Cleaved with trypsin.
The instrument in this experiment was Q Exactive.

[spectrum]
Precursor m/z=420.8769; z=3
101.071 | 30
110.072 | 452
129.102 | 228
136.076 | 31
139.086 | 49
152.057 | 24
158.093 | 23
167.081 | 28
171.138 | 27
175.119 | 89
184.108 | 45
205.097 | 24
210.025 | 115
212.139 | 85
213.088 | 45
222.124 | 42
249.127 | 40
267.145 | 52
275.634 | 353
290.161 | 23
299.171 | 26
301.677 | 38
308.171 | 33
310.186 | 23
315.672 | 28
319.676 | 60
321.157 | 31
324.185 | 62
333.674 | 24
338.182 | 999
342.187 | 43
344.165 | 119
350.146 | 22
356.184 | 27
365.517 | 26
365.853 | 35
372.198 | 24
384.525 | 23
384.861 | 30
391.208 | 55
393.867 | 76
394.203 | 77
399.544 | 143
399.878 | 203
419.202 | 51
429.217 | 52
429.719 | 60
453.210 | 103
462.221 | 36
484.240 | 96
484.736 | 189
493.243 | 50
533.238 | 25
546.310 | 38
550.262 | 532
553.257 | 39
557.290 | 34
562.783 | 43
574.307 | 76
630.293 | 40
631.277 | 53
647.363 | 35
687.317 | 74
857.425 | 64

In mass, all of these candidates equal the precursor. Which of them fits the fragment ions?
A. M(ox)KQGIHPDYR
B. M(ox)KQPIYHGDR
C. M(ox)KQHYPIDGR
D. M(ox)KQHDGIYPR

It is A, M(ox)KQGIHPDYR. The b and y ions that match come to 14 for A, 5 for B, 5 for C and 5 for D.

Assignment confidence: 99%
What each peak is:
101.07 Q immonium
110.07 H immonium
136.08 Y immonium
158.09 y1-NH3
175.12 y1
212.14 b2-CH4SO
213.09 int. PD
275.63 y4²⁺
299.17 int. QGI
308.17 int. GIH
321.16 y2-NH3
338.18 y2
344.17 y5²⁺
350.15 int. HPD
356.18 b6²⁺
399.54 p-CH4SO³⁺
399.88 p-CH4SO³⁺ M+1
429.22 y7²⁺
453.21 y3
462.22 b8²⁺
484.24 y8-H2O²⁺
484.74 y8-NH3²⁺
493.24 y8²⁺
533.24 y4-NH3
546.31 a5
550.26 y4
557.29 y9²⁺
574.31 b5
647.36 b6-CH4SO
687.32 y5
857.43 y7